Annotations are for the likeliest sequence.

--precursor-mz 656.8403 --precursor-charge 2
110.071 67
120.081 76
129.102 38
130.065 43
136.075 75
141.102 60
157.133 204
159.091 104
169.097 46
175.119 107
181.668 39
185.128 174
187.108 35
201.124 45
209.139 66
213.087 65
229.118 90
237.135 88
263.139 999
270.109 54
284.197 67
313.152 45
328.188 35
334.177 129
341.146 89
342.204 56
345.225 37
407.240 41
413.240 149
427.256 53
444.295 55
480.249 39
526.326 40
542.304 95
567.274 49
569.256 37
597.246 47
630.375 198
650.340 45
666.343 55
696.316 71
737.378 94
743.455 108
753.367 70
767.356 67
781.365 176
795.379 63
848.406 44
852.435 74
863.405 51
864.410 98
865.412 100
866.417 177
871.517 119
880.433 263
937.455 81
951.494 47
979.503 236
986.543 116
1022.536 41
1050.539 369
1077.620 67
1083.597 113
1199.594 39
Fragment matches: [(263.139, "y2 +PF"), (334.177, "y3 +A"), (1199.594, "y11"), (185.128, "b2 +LA"), (781.365, "b7"), (880.433, "b8 +V"), (979.503, "b9 +V"), (1050.539, "b10 +A"), (157.133, "a2"), (753.367, "a7"), (852.435, "a8"), (141.102, "AP-CO internal"), (169.097, "AP internal"), (209.139, "HV-CO internal"), (237.135, "HV internal"), (407.240, "HVVA internal"), (110.071, "imm. H"), (120.081, "imm. F"), (159.091, "imm. W")]
Candidates, best first:
  LAESGWHVVAPF | 99%
Modified residues: none; Error: +3.7 ppm; Cleavages seen: 6 of 11; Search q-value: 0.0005; Protein: Probable epoxide hydrolase EphC (Epoxide hydratase) (ephC, O06576); Location: 64-75; Observed mass: 1311.666 Da; Order not shown by the fragments: E3-H7, P11-F12

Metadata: The sample material stems from Mycobacterium tuberculosis H37Rv. Proteins were cut into peptides with trypsin. MS used: Orbitrap Eclipse.